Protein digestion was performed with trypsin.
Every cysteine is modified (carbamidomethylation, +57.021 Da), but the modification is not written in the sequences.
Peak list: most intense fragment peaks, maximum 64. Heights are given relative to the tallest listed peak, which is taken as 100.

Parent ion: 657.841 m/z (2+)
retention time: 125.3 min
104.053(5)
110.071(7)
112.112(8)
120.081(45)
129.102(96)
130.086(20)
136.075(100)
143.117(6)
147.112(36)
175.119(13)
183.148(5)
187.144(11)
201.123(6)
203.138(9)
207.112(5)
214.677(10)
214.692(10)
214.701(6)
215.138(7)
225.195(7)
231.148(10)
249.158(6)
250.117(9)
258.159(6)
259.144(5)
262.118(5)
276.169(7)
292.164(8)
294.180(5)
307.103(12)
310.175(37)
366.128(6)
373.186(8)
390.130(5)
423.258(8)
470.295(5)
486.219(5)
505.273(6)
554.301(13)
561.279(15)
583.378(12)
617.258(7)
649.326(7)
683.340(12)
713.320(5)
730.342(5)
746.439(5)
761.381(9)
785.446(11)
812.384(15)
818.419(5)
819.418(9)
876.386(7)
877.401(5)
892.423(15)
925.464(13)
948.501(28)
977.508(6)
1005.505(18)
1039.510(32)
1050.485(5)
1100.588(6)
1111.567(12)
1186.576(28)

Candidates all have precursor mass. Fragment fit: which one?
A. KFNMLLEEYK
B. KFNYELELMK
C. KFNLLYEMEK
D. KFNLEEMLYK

Pick D, KFNLEEMLYK. Series b and y, matched ions: 7 for A, 5 for B, 6 for C and 13 for D.

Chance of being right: 99%
Interpreted peaks: {"imm M": 104.053, "imm F": 120.081, "y1-18": 129.102, "y1-17": 130.086, "imm Y": 136.075, "y1": 147.112, "b2-18": 258.159, "b2-17": 259.144, "internal FN": 262.118, "b2": 276.169, "y2-18": 292.164, "y2": 310.175, "b3-17": 373.186, "internal EEM": 390.130, "y3": 423.258, "internal NLEE": 486.219, "y4": 554.301, "prec-17(2+)": 649.326, "y5": 683.340, "b6": 761.381, "y6": 812.384, "b7": 892.423, "y7": 925.464, "a8": 977.508, "b8": 1005.505, "y8": 1039.510, "y9": 1186.576}